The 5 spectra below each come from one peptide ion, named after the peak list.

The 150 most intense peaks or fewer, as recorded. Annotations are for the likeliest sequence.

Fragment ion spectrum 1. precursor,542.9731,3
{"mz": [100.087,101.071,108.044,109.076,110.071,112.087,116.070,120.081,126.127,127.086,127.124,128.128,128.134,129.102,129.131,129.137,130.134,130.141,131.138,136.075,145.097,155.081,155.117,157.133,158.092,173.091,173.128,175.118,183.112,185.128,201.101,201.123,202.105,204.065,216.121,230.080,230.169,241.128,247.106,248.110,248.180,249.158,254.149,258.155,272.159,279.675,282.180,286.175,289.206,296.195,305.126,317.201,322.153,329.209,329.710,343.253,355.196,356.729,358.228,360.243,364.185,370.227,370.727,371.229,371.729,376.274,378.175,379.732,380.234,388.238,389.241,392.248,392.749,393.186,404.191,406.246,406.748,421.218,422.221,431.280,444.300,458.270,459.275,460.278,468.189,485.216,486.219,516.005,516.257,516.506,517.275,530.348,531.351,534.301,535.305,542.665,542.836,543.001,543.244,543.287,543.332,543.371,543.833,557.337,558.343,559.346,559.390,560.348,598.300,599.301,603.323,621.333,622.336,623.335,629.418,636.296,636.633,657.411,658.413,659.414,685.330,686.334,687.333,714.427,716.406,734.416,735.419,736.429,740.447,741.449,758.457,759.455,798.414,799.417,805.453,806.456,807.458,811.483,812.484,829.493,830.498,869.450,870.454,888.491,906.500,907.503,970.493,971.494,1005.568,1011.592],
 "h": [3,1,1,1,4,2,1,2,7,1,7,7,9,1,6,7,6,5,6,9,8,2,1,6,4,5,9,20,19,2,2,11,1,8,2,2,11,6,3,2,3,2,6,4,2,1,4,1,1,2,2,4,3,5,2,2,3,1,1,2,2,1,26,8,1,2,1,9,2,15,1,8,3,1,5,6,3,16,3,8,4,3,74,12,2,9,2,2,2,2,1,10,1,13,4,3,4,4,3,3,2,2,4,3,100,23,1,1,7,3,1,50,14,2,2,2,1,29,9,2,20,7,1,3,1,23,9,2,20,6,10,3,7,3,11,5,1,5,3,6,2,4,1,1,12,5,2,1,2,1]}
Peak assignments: 112.087 (Imm-R-NH3), 126.127 (reporter ion), 127.124 (reporter ion), 128.128 (reporter ion), 128.134 (reporter ion), 129.131 (reporter ion), 129.137 (reporter ion), 130.134 (reporter ion), 130.141 (reporter ion), 131.138 (reporter ion), 136.075 (Imm-Y), 145.097 (internal TA-CO), 155.081 (internal TA-H2O), 157.133 (internal AI-CO), 158.092 (y1-NH3), 173.091 (internal TA), 173.128 (internal VT-CO), 175.118 (y1), 183.112 (internal VT-H2O), 185.128 (internal AI), 201.123 (internal VT), 230.169 (whole tag), 254.149 (internal VTA-H2O), 258.155 (y2-CH4SO), 272.159 (internal VTA), 286.175 (internal TAI), 289.206 (a1), 305.126 (y2-NH3), 317.201 (b1), 322.153 (y2), 360.243 (a2), 364.185 (internal SLY), 370.227 (b2-H2O), 371.229 (internal AVVT), 388.238 (b2), 389.241 (b2 iso1), 421.218 (y3-CH4SO), 422.221 (y3-CH4SO iso1), 431.280 (a3), 459.275 (b3), 460.278 (b3 iso1), 468.189 (y3-NH3), 485.216 (y3), 486.219 (y3 iso1), 530.348 (a4), 531.351 (a4 iso1), 534.301 (y4-CH4SO), 535.305 (y4-CH4SO iso1), 558.343 (b4), 559.346 (b4 iso1), 560.348 (b4 iso2), 598.300 (y4), 599.301 (y4 iso1), 621.333 (y5-CH4SO), 622.336 (y5-CH4SO iso1), 623.335 (y5-CH4SO iso2), 629.418 (a5), 657.411 (b5), 658.413 (b5 iso1), 659.414 (b5 iso2), 685.330 (y5), 686.334 (y5 iso1), 687.333 (y5 iso2), 734.416 (y6-CH4SO), 735.419 (y6-CH4SO iso1), 736.429 (y6-CH4SO iso2), 740.447 (b6-H2O), 741.449 (b6-H2O iso1), 758.457 (b6), 759.455 (b6 iso1), 798.414 (y6), 799.417 (y6 iso1), 805.453 (y7-CH4SO), 806.456 (y7-CH4SO iso1), 807.458 (y7-CH4SO iso2), 811.483 (b7-H2O), 812.484 (b7-H2O iso1), 829.493 (b7), 830.498 (b7 iso1), 869.450 (y7), 870.454 (y7 iso1), 906.500 (y8-CH4SO), 907.503 (y8-CH4SO iso1), 970.493 (y8), 971.494 (y8 iso1), 1005.568 (y9-CH4SO), 1011.592 (b9-H2O)
Putative IDs:
* [TMT6plex]-SAAVVTAISLYM[Oxidation]R [firm]

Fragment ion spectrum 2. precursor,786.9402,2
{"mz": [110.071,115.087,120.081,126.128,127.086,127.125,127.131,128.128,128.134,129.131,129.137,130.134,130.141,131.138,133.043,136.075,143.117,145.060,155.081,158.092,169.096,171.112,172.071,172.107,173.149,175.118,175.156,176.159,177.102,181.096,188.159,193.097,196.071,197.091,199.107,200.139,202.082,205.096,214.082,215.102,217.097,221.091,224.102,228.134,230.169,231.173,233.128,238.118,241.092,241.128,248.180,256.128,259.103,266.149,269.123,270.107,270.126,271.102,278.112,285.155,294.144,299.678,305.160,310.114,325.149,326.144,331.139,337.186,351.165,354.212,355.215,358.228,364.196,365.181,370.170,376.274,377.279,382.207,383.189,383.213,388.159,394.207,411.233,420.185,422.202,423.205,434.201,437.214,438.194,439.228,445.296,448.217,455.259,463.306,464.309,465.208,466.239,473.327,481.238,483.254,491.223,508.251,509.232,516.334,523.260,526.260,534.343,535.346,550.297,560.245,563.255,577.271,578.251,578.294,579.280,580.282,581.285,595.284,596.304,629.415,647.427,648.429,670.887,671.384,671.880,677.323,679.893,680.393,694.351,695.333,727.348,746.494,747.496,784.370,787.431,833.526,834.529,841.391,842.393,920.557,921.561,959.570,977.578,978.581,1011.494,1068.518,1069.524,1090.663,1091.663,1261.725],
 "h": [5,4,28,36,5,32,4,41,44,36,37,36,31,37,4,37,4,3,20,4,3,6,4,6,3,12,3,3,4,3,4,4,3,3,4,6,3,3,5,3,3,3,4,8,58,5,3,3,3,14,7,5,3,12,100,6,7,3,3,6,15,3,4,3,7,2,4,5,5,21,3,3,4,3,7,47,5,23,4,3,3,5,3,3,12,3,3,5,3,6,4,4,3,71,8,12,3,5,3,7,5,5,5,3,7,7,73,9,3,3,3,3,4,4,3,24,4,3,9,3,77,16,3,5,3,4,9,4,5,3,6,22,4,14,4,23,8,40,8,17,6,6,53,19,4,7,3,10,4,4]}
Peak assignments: 126.128 (reporter ion), 127.086 (internal PG-CO), 127.125 (reporter ion), 127.131 (reporter ion), 128.128 (reporter ion), 128.134 (reporter ion), 129.131 (reporter ion), 129.137 (reporter ion), 130.134 (reporter ion), 130.141 (reporter ion), 131.138 (reporter ion), 143.117 (internal LG-CO), 145.060 (internal GS), 155.081 (internal PG), 171.112 (internal LG), 172.071 (internal GN), 181.096 (internal TP-H2O), 197.091 (b2-H2O), 199.107 (internal TP), 200.139 (internal NL-CO), 215.102 (b2), 228.134 (internal NL), 230.169 (whole tag), 231.173 (whole tag iso1), 238.118 (internal TPG-H2O), 256.128 (internal TPG), 269.123 (internal PGN), 270.126 (internal PGN iso1), 285.155 (internal GNL), 294.144 (b3-H2O), 351.165 (b4-H2O), 370.170 (internal TPGN), 376.274 (y1), 377.279 (y1 iso1), 382.207 (internal PGNL), 383.213 (internal PGNL iso1), 439.228 (internal PGNLG), 445.296 (y2-H2O), 463.306 (y2), 464.309 (y2 iso1), 465.208 (b5-H2O), 516.334 (y3-H2O), 526.260 (internal PGNLGS), 534.343 (y3), 535.346 (y3 iso1), 578.294 (b6-H2O), 579.280 (b6-NH3), 596.304 (b6), 629.415 (y4-H2O), 647.427 (y4), 648.429 (y4 iso1), 670.887 (y12-H2O++), 671.384 (y12-NH3++), 671.880 (y12-NH3++ iso1), 679.893 (y12++), 680.393 (y12++ iso1), 746.494 (y5), 747.496 (y5 iso1), 833.526 (y6), 834.529 (y6 iso1), 920.557 (y7), 921.561 (y7 iso1), 959.570 (y8-H2O), 977.578 (y8), 978.581 (y8 iso1), 1090.663 (y9), 1091.663 (y9 iso1), 1261.725 (y11)
Putative IDs:
* [Acetyl]-ATPGNLGSSVLASK[TMT6plex] [firm]

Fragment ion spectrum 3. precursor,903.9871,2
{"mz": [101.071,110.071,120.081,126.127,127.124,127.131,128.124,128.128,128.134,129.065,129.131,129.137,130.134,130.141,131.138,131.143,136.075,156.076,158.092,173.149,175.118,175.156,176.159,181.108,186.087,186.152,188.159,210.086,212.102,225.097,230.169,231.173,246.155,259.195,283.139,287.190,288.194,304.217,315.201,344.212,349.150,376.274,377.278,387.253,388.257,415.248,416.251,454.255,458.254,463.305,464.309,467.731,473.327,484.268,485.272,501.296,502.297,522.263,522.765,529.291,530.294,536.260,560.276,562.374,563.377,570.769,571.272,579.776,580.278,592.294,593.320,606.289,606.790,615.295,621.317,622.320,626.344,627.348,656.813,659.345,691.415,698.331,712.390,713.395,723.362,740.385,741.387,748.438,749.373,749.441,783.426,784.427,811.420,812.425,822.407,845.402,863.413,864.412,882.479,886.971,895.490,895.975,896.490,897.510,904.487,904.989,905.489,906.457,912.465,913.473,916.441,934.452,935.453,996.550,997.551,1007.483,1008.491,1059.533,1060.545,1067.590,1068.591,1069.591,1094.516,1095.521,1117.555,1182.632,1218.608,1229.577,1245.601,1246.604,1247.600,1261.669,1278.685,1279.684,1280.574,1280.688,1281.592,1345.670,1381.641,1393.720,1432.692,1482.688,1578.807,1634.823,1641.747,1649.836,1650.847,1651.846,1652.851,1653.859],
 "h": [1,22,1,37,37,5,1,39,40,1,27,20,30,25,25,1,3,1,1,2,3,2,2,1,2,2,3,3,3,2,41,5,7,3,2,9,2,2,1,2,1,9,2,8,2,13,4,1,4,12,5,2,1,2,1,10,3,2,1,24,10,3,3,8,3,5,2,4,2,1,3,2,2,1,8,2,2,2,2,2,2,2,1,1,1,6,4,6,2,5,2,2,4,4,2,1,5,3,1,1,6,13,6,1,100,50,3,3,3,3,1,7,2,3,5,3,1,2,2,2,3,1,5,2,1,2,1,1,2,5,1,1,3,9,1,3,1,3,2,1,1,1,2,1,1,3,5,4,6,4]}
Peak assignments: 101.071 (Imm-Q), 120.081 (Imm-F), 126.127 (reporter ion), 127.124 (reporter ion), 127.131 (reporter ion), 128.124 (reporter ion), 128.128 (reporter ion), 128.134 (reporter ion), 129.131 (reporter ion), 129.137 (reporter ion), 130.134 (reporter ion), 130.141 (reporter ion), 131.138 (reporter ion), 131.143 (reporter ion), 230.169 (whole tag), 231.173 (whole tag iso1), 259.195 (a1), 283.139 (internal PNA), 287.190 (b1), 288.194 (b1 iso1), 376.274 (y1), 377.278 (y1 iso1), 387.253 (a2), 388.257 (a2 iso1), 415.248 (b2), 416.251 (b2 iso1), 463.305 (y2), 464.309 (y2 iso1), 501.296 (a3), 502.297 (a3 iso1), 529.291 (b3), 530.294 (b3 iso1), 562.374 (y3), 563.377 (y3 iso1), 626.344 (b4), 627.348 (b4 iso1), 691.415 (y4), 712.390 (a5), 713.395 (a5 iso1), 723.362 (b5-NH3), 740.385 (b5), 741.387 (b5 iso1), 748.438 (y5), 749.441 (y5 iso1), 783.426 (a6), 784.427 (a6 iso1), 811.420 (b6), 812.425 (b6 iso1), 912.465 (b7), 913.473 (b7 iso1), 996.550 (y7), 1059.533 (b8), 1067.590 (y8), 1245.601 (b10), 1278.685 (y10)
Putative IDs:
* [TMT6plex]-GQNPNATFGEVSK[TMT6plex] [firm]

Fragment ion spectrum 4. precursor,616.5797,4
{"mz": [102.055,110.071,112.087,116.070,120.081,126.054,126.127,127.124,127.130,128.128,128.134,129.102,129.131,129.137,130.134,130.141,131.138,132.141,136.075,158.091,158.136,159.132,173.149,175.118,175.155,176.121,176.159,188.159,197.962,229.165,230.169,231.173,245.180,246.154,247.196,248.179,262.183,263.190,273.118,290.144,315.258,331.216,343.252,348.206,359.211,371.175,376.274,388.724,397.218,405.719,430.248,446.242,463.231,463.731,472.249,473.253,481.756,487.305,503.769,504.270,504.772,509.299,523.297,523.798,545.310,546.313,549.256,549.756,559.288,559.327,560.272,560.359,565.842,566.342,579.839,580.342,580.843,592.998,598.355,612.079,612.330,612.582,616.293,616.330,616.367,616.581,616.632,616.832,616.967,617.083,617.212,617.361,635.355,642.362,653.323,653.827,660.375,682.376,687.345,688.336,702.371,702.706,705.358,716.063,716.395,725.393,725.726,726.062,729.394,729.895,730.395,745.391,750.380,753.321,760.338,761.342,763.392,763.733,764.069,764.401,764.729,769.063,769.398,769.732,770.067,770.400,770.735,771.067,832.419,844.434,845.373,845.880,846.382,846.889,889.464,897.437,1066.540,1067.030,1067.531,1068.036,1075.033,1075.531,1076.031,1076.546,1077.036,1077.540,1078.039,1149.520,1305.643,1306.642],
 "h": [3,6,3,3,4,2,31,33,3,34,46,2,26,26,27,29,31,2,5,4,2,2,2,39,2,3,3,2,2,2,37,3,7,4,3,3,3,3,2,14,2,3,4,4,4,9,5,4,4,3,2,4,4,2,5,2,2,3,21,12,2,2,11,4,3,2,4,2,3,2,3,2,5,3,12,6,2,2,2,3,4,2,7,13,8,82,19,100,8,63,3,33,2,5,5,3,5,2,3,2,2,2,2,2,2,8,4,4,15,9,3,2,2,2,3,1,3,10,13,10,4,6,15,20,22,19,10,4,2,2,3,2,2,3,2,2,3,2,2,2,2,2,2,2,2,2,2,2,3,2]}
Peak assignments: 102.055 (Imm-E), 112.087 (Imm-R-NH3), 126.127 (reporter ion), 127.124 (reporter ion), 127.130 (reporter ion), 128.128 (reporter ion), 128.134 (reporter ion), 129.131 (reporter ion), 129.137 (reporter ion), 130.134 (reporter ion), 130.141 (reporter ion), 131.138 (reporter ion), 132.141 (reporter ion iso1), 158.091 (y1-NH3), 175.118 (y1), 176.121 (y1 iso1), 230.169 (whole tag), 231.173 (whole tag iso1), 273.118 (y2-NH3), 290.144 (y2), 331.216 (a1), 359.211 (b1), 388.724 (y4++), 430.248 (b2), 487.305 (internal EK[TMT6plex]), 503.769 (y6++), 504.270 (y6++ iso1), 504.772 (y6++ iso2), 523.297 (b5++), 523.798 (b5++ iso1), 559.288 (b3), 579.839 (b6++), 580.342 (b6++ iso1), 580.843 (b6++ iso2), 612.079 (precursor-H2O++++), 612.330 (precursor-NH3++++), 612.582 (precursor-NH3++++ iso1), 616.581 (precursor++++), 616.832 (precursor++++ iso1), 617.083 (precursor++++ iso2), 653.323 (y9++), 653.827 (y9++ iso1), 682.376 (b12+++), 688.336 (b4), 702.371 (y14+++), 702.706 (y14+++ iso1), 725.393 (b13+++), 725.726 (b13+++ iso1), 726.062 (b13+++ iso2), 729.394 (b9++), 729.895 (b9++ iso1), 730.395 (b9++ iso2), 763.733 (b14+++), 764.069 (b14+++ iso1), 764.401 (b14+++ iso2), 764.729 (b14+++ iso3), 844.434 (b11++), 1305.643 (y9), 1306.642 (y9 iso1)
Putative IDs:
* [TMT6plex]-EAEEK[TMT6plex]LPSDTEK[TMT6plex]EDR [firm]

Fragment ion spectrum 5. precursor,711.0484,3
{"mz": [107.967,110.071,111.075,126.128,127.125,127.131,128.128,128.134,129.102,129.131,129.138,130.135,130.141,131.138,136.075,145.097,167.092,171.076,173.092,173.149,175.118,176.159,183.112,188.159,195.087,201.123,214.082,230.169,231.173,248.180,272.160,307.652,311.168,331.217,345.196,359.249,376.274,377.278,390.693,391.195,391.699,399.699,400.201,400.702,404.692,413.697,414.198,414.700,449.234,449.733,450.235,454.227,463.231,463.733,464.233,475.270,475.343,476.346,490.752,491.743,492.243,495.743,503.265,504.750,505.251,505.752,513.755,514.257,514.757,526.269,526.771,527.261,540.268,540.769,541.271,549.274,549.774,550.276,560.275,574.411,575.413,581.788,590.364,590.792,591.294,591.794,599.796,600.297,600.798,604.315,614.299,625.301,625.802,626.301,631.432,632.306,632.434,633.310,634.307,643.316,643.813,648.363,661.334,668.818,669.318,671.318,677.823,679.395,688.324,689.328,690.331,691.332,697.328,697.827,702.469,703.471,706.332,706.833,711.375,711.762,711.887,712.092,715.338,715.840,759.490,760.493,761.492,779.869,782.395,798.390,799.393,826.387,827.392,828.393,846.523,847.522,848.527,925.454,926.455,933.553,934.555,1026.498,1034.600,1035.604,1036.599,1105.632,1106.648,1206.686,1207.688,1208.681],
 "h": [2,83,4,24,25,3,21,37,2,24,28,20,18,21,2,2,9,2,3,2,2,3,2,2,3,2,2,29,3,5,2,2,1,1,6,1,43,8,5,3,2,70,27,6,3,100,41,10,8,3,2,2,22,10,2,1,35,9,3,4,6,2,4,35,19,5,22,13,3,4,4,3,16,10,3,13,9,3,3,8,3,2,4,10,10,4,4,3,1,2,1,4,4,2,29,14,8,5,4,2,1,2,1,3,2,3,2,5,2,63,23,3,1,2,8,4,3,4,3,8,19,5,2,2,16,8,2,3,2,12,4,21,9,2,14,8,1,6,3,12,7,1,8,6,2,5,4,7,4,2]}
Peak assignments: 110.071 (Imm-H), 111.075 (Imm-H iso1), 126.128 (reporter ion), 127.125 (reporter ion), 127.131 (reporter ion), 128.128 (reporter ion), 128.134 (reporter ion), 129.131 (reporter ion), 129.138 (reporter ion), 130.135 (reporter ion), 130.141 (reporter ion), 131.138 (reporter ion), 145.097 (internal TA-CO), 167.092 (internal GH-CO), 173.092 (internal TA), 183.112 (internal VT-H2O), 195.087 (internal GH), 201.123 (internal VT), 230.169 (whole tag), 231.173 (whole tag iso1), 272.160 (internal VTA), 345.196 (b1), 359.249 (y1-NH3), 376.274 (y1), 377.278 (y1 iso1), 404.692 (b6-H2O++), 413.697 (b6++), 414.198 (b6++ iso1), 414.700 (b6++ iso2), 454.227 (b7-H2O++), 463.231 (b7++), 463.733 (b7++ iso1), 464.233 (b7++ iso2), 475.270 (a3), 475.343 (y2), 476.346 (y2 iso1), 503.265 (b3), 504.750 (b8-H2O++), 505.251 (b8-H2O++ iso1), 505.752 (b8-H2O++ iso2), 513.755 (b8++), 514.257 (b8++ iso1), 514.757 (b8++ iso2), 540.268 (b9-H2O++), 540.769 (b9-H2O++ iso1), 541.271 (b9-H2O++ iso2), 549.274 (b9++), 549.774 (b9++ iso1), 550.276 (b9++ iso2), 574.411 (y3), 575.413 (y3 iso1), 590.792 (b10-H2O++), 591.294 (b10-H2O++ iso1), 591.794 (b10-H2O++ iso2), 599.796 (b10++), 600.297 (b10++ iso1), 600.798 (b10++ iso2), 604.315 (a4), 614.299 (b4-H2O), 631.432 (y4), 632.306 (b4), 632.434 (y4 iso1), 633.310 (b4 iso1), 643.316 (b11++), 643.813 (b11++ iso1), 661.334 (a5), 671.318 (b5-H2O), 677.823 (b12-H2O++), 689.328 (b5), 690.331 (b5 iso1), 691.332 (b5 iso2), 702.469 (y5), 703.471 (y5 iso1), 706.332 (b13-H2O++), 706.833 (b13-H2O++ iso1), 715.338 (b13++), 715.840 (b13++ iso1), 759.490 (y6), 760.493 (y6 iso1), 761.492 (y6 iso2), 798.390 (a6), 799.393 (a6 iso1), 826.387 (b6), 827.392 (b6 iso1), 828.393 (b6 iso2), 846.523 (y7), 847.522 (y7 iso1), 848.527 (y7 iso2), 925.454 (b7), 926.455 (b7 iso1), 933.553 (y8), 934.555 (y8 iso1), 1026.498 (b8), 1034.600 (y9), 1035.604 (y9 iso1), 1036.599 (y9 iso2), 1105.632 (y10), 1206.686 (y11), 1207.688 (y11 iso1)
Putative IDs:
* [TMT6plex]-DGTEGHVTATSSGAGVVK[TMT6plex] [firm]

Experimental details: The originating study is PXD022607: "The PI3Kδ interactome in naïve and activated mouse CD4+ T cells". organism=Mus musculus. Sample details: material: CD4+ T cell blasts; extract: streptavidin affinity purification; mixed: p110δ-AviTag vs control pull-down, unstimulated vs TCR-stimulated. Proteins were digested with trypsin. Note that the data were acquired on Q Exactive Plus with HCD fragmentation.